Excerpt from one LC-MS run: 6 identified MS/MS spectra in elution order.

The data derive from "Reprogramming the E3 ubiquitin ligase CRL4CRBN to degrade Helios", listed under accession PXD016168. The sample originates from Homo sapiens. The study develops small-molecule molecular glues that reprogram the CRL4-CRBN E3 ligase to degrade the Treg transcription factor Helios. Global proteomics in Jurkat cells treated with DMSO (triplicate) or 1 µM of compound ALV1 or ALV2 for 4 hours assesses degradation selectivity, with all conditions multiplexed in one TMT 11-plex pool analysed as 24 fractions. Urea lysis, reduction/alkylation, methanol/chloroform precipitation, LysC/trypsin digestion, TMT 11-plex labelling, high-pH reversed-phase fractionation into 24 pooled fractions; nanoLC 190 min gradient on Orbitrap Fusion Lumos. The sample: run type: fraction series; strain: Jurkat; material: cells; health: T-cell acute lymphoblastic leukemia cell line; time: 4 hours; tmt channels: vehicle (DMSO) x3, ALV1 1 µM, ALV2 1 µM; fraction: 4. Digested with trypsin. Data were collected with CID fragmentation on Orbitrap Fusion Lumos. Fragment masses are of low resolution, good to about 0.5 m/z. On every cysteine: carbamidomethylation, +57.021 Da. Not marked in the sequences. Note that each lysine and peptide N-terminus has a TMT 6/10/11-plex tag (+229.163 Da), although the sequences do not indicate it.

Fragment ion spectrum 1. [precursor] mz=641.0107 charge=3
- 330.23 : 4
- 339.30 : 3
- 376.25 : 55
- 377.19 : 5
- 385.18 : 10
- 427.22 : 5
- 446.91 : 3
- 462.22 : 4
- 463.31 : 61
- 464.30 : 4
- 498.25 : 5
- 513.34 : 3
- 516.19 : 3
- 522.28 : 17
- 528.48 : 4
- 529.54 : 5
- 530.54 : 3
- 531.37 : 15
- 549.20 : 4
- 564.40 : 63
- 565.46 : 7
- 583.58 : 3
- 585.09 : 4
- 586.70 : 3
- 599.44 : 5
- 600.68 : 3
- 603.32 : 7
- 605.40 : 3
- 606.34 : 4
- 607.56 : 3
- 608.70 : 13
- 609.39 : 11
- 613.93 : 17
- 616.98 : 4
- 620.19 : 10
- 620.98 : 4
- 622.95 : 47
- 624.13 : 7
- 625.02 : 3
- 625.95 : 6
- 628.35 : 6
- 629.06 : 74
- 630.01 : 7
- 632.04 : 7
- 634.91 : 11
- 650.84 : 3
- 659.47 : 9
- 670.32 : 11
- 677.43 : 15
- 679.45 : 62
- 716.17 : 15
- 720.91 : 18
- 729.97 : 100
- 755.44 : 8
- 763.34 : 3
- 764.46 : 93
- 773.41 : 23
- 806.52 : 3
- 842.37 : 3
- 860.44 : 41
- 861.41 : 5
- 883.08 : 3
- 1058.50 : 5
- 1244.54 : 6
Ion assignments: y1 376.25; y2 463.31; y3 564.40; y4 677.43; y4++ 339.30; y5 806.52; y8++ 531.37; b6 860.44; b8 1058.50; b10 1244.54; b10++ 622.95; b11++ 679.45; b12++ 729.97; y4-H2O 659.47; y8-H2O++ 522.28; b5-H2O 755.44; b6-H2O 842.37; b10-H2O++ 613.93; b11-H2O++ 670.32; b12-H2O++ 720.91; b13-H2O++ 764.46; b5 or b13++ 773.41; p-H2O+++ 634.91; y1 isotope 377.19; y2 isotope 464.30; y3 isotope 565.46; b6 isotope 861.41
First choice: EEDLGSPTGELTSK (prob. 0.99)
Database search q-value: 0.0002

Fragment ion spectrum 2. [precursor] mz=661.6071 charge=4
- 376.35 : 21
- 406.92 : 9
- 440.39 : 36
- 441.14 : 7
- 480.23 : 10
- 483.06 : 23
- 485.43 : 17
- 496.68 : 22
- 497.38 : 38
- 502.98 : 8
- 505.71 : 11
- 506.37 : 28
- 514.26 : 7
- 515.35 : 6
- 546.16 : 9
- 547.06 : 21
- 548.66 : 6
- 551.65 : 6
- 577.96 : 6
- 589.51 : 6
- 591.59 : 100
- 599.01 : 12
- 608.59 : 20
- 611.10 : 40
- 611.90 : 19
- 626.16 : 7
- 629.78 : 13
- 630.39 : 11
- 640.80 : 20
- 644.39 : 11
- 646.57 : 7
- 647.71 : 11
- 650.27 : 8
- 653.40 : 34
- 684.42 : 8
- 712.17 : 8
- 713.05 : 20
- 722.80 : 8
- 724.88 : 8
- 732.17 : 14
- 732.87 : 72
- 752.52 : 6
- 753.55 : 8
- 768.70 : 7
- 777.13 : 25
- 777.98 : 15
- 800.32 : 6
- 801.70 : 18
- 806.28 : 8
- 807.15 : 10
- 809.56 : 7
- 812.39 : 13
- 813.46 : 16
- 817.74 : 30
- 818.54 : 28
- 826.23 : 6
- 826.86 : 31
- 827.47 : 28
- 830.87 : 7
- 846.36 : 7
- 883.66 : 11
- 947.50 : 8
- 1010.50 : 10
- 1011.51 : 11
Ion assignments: y4 514.26; y6 684.42; y7 812.39; y7++ 406.92; y9 1010.50; y11++ 599.01; y14++ 777.13; y15++ 826.86; b2 480.23; b5++ 376.35; b6++ 440.39; b9++ 611.10; b13++ 817.74
First choice: IHVGDQIVEINGEPTQGITHTR (prob. 0.99)
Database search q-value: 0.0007

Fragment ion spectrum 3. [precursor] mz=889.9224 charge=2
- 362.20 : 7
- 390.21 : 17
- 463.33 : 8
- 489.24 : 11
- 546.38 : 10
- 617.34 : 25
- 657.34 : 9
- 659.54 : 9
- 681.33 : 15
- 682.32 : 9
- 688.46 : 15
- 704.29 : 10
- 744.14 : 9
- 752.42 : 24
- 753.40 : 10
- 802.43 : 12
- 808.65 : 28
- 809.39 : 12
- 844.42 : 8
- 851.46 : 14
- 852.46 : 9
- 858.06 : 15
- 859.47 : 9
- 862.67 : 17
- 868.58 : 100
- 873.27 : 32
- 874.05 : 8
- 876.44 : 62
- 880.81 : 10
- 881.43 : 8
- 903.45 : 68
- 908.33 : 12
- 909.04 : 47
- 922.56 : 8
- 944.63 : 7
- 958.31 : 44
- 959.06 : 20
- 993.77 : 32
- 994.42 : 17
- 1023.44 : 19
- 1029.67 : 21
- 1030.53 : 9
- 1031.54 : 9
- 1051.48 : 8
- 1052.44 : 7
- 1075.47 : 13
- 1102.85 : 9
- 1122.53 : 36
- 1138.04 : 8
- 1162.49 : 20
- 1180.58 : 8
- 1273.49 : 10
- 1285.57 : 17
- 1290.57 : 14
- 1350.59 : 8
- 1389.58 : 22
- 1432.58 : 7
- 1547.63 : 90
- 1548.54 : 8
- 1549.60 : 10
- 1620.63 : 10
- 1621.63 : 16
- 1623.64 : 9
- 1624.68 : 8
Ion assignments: y5 657.34; y7 903.45; y9 1075.47; y10 1162.49; y11 1290.57; y12 1389.58; b1 390.21; b2 489.24; b3 617.34; b4 704.29; b6 876.44; b7 1023.44; b8 1122.53; b9 1285.57; b10 1432.58; b11 1547.63; y11-NH3 1273.49; a1 362.20; p-H2O++ 880.81; b11 isotope 1548.54
First choice: CVQSGDFVYFDGR (prob. 0.99)
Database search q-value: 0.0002

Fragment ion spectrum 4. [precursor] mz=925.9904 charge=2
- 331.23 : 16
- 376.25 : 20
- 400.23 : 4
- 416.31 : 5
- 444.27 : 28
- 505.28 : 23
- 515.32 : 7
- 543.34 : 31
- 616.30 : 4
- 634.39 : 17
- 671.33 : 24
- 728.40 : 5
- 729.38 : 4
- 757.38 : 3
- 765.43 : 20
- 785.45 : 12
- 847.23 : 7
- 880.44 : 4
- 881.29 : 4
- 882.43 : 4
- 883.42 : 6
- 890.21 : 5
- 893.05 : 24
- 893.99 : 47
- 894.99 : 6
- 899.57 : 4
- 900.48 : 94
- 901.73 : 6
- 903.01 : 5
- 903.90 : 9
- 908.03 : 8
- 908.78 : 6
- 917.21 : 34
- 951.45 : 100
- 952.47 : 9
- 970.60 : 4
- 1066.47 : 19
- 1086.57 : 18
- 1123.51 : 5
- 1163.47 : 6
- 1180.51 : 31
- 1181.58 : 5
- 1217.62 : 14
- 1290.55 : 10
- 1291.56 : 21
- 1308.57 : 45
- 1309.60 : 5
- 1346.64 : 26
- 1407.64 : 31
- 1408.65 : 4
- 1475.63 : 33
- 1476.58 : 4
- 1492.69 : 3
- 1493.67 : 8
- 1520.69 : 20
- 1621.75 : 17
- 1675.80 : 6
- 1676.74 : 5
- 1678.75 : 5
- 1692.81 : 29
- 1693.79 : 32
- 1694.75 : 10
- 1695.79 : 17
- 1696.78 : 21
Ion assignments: y1 376.25; y2 505.28; y3 634.39; y4 765.43; y5 951.45; y6 1066.47; y7 1180.51; y8 1308.57; y9 1407.64; y10 1520.69; b1 331.23; b2 444.27; b3 543.34; b4 671.33; b5 785.45; b6 900.48; b7 1086.57; b8 1217.62; b9 1346.64; b10 1475.63; y3-H2O 616.30; y7-NH3 1163.47; y8-H2O 1290.55; y8-NH3 1291.56; b6-NH3 883.42; a2 416.31; a3 515.32; a5 757.38; p-H2O++ 917.21; y5 isotope 952.47; y7 isotope 1181.58; y8 isotope 1309.60; y9 isotope 1408.65; b10 isotope 1476.58
First choice: TLVQNDWMEEK (prob. 0.99)
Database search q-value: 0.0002

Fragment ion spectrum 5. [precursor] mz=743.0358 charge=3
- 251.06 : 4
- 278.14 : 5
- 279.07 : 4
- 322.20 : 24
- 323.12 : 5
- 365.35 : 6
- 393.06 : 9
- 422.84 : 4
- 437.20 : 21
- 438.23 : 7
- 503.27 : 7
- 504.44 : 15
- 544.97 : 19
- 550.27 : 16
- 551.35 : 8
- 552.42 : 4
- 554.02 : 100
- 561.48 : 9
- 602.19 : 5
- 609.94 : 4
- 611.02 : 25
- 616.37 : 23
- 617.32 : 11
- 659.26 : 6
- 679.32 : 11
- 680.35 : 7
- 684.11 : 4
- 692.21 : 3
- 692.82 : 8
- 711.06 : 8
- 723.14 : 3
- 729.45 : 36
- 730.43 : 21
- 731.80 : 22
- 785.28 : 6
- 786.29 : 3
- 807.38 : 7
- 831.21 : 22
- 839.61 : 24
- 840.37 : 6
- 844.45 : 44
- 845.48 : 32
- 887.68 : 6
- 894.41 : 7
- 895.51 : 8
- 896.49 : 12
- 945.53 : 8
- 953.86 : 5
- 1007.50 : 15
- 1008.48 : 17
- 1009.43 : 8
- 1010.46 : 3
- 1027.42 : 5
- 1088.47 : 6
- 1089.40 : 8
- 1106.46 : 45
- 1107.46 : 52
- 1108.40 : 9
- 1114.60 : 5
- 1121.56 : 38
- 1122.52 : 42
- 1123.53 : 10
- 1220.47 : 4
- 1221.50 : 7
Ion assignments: y2 322.20; y3 437.20; y4 550.27; y5 679.32; y6 807.38; y7 894.41; y9 1106.46; y9++ 554.02; y10 1220.47; y10++ 611.02; y11++ 692.21; b2 503.27; b3 616.37; b4 729.45; b5 844.45; b6 1007.50; b6++ 504.44; b7 1121.56; b7++ 561.48; b8++ 609.94; b10++ 711.06; b12++ 839.61; y9-H2O 1088.47; y9-H2O++ 544.97; y3 isotope 438.23; y4 isotope 551.35; b3 isotope 617.32; y5 isotope 680.35; b4 isotope 730.43
First choice: CLLIDYNPDSQELDFR (prob. 0.99)
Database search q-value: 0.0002

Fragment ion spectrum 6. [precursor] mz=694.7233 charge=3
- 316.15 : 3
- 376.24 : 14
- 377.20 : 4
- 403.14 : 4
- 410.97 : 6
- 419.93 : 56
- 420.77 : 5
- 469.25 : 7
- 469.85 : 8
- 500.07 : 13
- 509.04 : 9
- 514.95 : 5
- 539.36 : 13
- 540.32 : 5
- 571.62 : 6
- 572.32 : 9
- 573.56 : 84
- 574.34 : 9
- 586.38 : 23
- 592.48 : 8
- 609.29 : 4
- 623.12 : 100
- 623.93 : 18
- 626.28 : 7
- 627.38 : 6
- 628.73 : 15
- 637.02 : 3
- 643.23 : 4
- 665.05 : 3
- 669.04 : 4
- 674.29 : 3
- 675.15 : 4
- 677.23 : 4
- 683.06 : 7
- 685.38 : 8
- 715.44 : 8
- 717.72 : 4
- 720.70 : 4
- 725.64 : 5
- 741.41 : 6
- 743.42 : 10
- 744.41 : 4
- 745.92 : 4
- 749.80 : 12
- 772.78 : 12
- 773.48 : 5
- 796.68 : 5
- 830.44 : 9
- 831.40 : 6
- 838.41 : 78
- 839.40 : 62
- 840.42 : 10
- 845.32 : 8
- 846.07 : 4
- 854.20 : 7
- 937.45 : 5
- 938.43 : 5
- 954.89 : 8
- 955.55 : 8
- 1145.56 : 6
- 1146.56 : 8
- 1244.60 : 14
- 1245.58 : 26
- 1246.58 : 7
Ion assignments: y1 376.24; y2 539.36; y3 626.28; y4 741.41; y5 838.41; y5++ 419.93; y6 937.45; y6++ 469.25; b5 743.42; b6 830.44; b7++ 509.04; b8 1145.56; b8++ 573.56; b9 1244.60; b9++ 623.12; b12++ 772.78; y3-NH3 609.29; a5 715.44; y1 isotope 377.20; y2 isotope 540.32; b5 isotope 744.41; b6 isotope 831.40
First choice: TSVLLSWEVPDSYK (prob. 0.99)
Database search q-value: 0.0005